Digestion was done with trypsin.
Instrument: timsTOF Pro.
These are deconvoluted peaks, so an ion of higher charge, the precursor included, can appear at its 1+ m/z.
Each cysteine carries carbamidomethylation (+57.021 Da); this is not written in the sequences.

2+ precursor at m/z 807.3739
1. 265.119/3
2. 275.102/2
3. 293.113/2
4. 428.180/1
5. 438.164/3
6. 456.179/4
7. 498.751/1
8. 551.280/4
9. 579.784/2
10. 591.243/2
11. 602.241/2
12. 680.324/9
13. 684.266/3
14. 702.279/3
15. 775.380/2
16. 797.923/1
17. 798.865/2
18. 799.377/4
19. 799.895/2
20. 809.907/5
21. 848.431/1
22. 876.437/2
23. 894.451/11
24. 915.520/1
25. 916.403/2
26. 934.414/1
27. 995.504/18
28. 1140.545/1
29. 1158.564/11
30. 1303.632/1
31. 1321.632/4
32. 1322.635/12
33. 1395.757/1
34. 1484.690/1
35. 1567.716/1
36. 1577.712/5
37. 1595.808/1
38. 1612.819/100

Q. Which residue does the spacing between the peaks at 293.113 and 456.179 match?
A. A difference of 163.066 is observed; it matches tyrosine (Y), residue mass 163.063.

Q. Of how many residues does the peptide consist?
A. 11 residues long.

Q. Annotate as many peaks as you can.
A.
551.280 → y4
680.324 → y5
894.451 → y6
995.504 → y7
1158.564 → y8
579.784 → y8(2+)
1321.632 → y9
1484.690 → y10
293.113 → b2
456.179 → b3
934.414 → b6
876.437 → y6-H2O
1140.545 → y8-H2O
1303.632 → y9-H2O
275.102 → b2-H2O
438.164 → b3-H2O
702.279 → b5-H2O
916.403 → b6-H2O
265.119 → a2
428.180 → a3
798.865 → precursor-NH3(2+)
591.243 → int(YYYT)

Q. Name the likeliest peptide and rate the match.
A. EYYYTK[hydroxyisobutyryl]EEQFK
Probability correct: 0.90

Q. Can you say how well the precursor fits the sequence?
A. Error +2.2 ppm vs. calculated m/z 807.3721.